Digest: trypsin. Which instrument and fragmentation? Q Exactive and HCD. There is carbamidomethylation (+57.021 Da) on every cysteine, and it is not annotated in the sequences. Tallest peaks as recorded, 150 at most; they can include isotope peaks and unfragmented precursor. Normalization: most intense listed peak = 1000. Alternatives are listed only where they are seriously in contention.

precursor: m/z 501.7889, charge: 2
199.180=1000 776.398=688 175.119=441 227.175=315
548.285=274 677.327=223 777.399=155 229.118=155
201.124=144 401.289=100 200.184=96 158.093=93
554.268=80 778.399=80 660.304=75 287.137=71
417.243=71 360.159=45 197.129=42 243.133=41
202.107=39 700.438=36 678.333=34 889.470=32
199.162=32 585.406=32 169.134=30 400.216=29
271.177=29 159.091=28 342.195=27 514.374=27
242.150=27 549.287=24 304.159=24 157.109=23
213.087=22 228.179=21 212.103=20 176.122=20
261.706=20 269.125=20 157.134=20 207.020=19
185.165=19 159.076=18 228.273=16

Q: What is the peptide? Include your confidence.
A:
1. LIVEMLER	near certain, 99%

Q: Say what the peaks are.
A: 157.109 is y1-H2O, 158.093 is y1-NH3, 175.119 is y1, 176.122 is y1 13C, 199.180 is a2, 200.184 is a2 13C, 201.124 is int(VE-CO), 227.175 is b2, 228.179 is b2 13C, 229.118 is int(VE), 243.133 is int(LE), 287.137 is y2-NH3, 304.159 is y2, 360.159 is int(VEM), 400.216 is y3-NH3, 417.243 is y3, 548.285 is y4, 549.287 is y4 13C, 660.304 is y5-NH3, 677.327 is y5, 678.333 is y5 13C, 776.398 is y6, 777.399 is y6 13C, 778.399 is y6 13C2, 889.470 is y7

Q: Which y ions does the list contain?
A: y1, y2, y3, y4, y5, y6 and y7.